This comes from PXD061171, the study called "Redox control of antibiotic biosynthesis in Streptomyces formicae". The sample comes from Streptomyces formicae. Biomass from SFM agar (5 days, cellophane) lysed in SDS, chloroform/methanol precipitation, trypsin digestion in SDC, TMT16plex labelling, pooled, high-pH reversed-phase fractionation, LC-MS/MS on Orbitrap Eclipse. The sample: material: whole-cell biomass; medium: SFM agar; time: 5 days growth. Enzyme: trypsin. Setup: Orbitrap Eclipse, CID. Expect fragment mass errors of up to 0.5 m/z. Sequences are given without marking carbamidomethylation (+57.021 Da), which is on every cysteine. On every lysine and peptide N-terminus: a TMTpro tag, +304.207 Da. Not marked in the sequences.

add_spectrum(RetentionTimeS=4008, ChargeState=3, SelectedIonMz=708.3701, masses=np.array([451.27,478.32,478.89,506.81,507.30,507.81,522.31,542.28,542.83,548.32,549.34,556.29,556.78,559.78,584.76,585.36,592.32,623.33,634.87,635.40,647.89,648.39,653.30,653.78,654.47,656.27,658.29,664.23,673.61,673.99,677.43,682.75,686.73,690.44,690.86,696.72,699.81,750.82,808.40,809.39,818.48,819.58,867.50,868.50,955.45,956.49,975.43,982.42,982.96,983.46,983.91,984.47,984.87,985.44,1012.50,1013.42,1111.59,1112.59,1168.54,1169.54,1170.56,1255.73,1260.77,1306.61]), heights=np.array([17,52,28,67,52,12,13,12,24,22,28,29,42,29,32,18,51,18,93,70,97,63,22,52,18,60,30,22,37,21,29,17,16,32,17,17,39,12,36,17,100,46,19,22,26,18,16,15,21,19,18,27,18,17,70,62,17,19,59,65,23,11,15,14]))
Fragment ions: 818.48 = b5, 1012.50 = y9, 506.81 = y9(2+) or b7(2+), 1168.54 = y11, 653.78 = y12(2+), 478.32 = y8(2+) or b6(2+), 592.32 = b3, 819.58 = b5 M+1, 808.40 = y7, 584.76 = y11(2+) or b9(2+), 658.29 = b10(2+), 677.43 = a4, 556.29 = y10(2+) or b8(2+), 955.45 = y8 or b6, 623.33 = y5, 809.39 = y7 M+1, 1111.59 = b8 or y10, 686.73 = b11(2+), 750.82 = b12(2+)
Plausible peptides:
- SEAILHGVGFGQNNGYR (prob. 99%)
Formula: C87[13C]7H144N26[15N]2O28
Calculated mass: 2122.0880 Da
Mass error: +0.2 ppm
Explained intensity: 36%
Source protein: Ribose operon repressor (KY5_2243, A0A291Q6A6)
Species: Streptomyces formicae
Neutral mass: 2122.088 Da